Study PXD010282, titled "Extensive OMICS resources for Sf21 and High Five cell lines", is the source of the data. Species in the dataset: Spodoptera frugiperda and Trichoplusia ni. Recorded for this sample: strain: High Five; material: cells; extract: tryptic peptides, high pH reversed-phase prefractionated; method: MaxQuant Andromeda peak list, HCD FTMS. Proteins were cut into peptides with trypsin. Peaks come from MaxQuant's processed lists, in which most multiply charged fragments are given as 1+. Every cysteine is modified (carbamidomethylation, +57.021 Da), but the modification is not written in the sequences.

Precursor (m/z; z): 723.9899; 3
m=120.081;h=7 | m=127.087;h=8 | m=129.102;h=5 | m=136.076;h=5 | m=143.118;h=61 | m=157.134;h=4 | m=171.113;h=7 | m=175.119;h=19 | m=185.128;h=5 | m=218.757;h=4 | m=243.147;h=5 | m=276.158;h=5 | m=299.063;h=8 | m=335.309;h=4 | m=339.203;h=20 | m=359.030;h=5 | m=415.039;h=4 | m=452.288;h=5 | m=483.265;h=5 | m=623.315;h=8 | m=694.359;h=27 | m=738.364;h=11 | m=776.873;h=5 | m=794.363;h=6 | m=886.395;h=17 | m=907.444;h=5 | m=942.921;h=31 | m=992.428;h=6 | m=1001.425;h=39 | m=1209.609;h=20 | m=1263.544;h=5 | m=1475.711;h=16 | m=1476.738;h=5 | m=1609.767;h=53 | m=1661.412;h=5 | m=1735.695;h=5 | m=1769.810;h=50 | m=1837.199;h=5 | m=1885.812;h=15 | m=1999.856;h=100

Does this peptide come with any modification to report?
Negative.

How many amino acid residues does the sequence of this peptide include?
Residue count: 19.

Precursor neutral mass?
Mass (neutral) 2168.948 Da, computed as (m/z − 1.00728) × 3.

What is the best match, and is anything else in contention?
GIDDCGDIDRDMLAGIYDR
Match probability: 0.99

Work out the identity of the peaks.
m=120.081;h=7 unknown | m=127.087;h=8 unknown | m=129.102;h=5 unknown | m=136.076;h=5 Imm-Y | m=143.118;h=61 a2 | m=157.134;h=4 int(LA-CO) | m=171.113;h=7 b2 | m=175.119;h=19 y1 | m=185.128;h=5 int(LA) | m=218.757;h=4 unknown | m=243.147;h=5 unknown | m=276.158;h=5 unknown | m=299.063;h=8 unknown | m=335.309;h=4 unknown | m=339.203;h=20 unknown | m=359.030;h=5 unknown | m=415.039;h=4 unknown | m=452.288;h=5 unknown | m=483.265;h=5 unknown | m=623.315;h=8 y5 | m=694.359;h=27 y6 | m=738.364;h=11 unknown | m=776.873;h=5 y13²⁺ | m=794.363;h=6 unknown | m=886.395;h=17 unknown | m=907.444;h=5 unknown | m=942.921;h=31 y16²⁺ | m=992.428;h=6 unknown | m=1001.425;h=39 unknown | m=1209.609;h=20 y10 | m=1263.544;h=5 unknown | m=1475.711;h=16 unknown | m=1476.738;h=5 unknown | m=1609.767;h=53 y14 | m=1661.412;h=5 unknown | m=1735.695;h=5 unknown | m=1769.810;h=50 y15 | m=1837.199;h=5 unknown | m=1885.812;h=15 unknown | m=1999.856;h=100 y17

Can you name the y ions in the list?
y1, y5, y6, y10, y13, y14, y15, y16 and y17.

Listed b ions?
b2.

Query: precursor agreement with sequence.
Against the calculated m/z of 723.9895, the error is +0.6 ppm.

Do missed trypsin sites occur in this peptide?
Number missed: 1, directly after R10.